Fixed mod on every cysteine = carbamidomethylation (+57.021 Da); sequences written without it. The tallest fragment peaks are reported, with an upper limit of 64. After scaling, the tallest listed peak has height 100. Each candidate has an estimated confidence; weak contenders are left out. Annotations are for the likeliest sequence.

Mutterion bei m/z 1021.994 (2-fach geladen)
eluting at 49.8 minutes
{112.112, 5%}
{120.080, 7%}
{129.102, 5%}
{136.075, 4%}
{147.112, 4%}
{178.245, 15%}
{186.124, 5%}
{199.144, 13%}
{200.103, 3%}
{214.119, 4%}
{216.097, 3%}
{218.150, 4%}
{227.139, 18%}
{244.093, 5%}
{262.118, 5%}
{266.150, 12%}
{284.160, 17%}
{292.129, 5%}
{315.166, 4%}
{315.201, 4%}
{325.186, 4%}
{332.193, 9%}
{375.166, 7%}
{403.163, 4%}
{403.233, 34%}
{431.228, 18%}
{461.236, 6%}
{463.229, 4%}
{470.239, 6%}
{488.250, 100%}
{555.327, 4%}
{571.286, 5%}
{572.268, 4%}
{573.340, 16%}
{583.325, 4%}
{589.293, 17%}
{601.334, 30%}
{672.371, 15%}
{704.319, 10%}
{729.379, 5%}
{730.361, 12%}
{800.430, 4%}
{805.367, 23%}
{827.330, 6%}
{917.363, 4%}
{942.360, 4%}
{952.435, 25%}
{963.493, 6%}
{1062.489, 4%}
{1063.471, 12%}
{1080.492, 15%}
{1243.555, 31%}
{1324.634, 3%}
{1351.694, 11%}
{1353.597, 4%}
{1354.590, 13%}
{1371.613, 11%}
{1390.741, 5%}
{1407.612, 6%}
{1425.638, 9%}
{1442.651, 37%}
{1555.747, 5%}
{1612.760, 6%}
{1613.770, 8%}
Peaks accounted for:
ion	m/z
y1	147.11
y2	218.15
y3	332.19
y4	461.24
y5	589.29
y6	704.32
y7	805.37
y8	952.44
y9	1080.49
y10	1243.56
y11	1371.61
y12	1442.65
y13	1555.75
y14	1612.76
b2	227.14
b3	284.16
b4	431.23
b5	488.25
b6	601.33
b7	672.37
b8	800.43
b9	963.49
y1-H2O	129.10
y3-NH3	315.17
y5-H2O	571.29
y5-NH3	572.27
y9-H2O	1062.49
y9-NH3	1063.47
y11-H2O	1353.60
y11-NH3	1354.59
y12-NH3	1425.64
b3-H2O	266.15
b5-H2O	470.24
b6-H2O	583.33
a1	112.11
a2	199.14
a4	403.23
a6	573.34
int(AQ)	200.10
int(DQ-CO)	216.10
int(DQ)	244.09
int(GFG)	262.12
int(QY)	292.13
imm(F)	120.08
imm(Y)	136.08
y14 13C	1613.77
Peptide: (+26.02)-LSGFGIAQYQFTDQENAK
Confidence in the match: fairly confident, 85%
Modified residues: an acetaldehyde adduct on the N-terminus | Monoisotopic mass: 2041.9745 Da | Share of listed intensity explained: 85% | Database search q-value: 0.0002 | Observed mass: 2041.973 Da

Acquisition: The analysed material came from Prevotella intermedia ATCC 25611 = DSM 20706. Digested with trypsin. Mass spectrometer: Orbitrap Fusion Lumos.